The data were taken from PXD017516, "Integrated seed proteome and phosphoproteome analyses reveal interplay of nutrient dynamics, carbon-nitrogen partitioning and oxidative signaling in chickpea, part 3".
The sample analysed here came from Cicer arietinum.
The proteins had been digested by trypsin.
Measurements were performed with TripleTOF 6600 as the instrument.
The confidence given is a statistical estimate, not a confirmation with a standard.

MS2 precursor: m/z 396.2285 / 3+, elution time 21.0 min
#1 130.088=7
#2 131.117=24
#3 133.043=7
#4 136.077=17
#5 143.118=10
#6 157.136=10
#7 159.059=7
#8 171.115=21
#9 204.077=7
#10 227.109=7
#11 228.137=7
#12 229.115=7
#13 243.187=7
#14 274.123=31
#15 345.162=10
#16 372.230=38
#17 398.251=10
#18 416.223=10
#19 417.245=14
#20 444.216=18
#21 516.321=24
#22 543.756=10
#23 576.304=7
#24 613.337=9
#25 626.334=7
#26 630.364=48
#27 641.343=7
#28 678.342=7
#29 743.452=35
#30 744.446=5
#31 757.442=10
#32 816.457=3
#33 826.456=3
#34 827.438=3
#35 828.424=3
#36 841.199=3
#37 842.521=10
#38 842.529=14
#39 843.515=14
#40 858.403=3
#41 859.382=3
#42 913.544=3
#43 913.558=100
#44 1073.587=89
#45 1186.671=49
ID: LC[Carbamidomethyl]AVLNVNKR
Match probability: 99%
Elemental formula: C50H91N17O14S | Precursor mass error: -1.3 ppm | Share of listed intensity explained: 61% | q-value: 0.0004 | Protein match: Protein THYLAKOID FORMATION1, chloroplastic-like (LOC101510411, A0A3Q7K747) | Measured neutral mass: 1185.664 Da
Ion assignments: 913.558: y8, 1073.587: y9, 1186.671: precursor, 630.364: y5, 372.230: y6 2+, 743.452: y6, 274.123: b2, 516.321: y4, 345.162: b3, 842.521: y7, 613.337: y5-NH3, 133.043: imm C(cam)